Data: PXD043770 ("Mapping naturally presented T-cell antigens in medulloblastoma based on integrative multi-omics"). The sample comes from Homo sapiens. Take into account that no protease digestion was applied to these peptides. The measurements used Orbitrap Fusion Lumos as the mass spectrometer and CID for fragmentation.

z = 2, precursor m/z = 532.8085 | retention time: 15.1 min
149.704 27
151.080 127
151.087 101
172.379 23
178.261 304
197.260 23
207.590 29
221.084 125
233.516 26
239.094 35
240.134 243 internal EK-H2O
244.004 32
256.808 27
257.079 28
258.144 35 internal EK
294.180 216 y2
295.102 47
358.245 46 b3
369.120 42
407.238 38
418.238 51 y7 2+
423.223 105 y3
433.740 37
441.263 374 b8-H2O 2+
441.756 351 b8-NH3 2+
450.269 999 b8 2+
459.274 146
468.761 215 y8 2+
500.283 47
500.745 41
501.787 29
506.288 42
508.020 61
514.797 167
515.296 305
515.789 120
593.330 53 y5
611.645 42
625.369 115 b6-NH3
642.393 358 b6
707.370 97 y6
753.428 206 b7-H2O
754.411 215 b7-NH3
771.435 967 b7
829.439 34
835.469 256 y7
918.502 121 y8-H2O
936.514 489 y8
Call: KTKNAVEKF - 0.99
Mods: none; Monoisotopic mass: 1063.6026 Da; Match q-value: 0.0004; From protein: Centriolin (CNTRL, Q7Z7A1); Species: Homo sapiens; Precursor neutral mass: 1063.602 Da; Residues the ladder does not order: A5-V6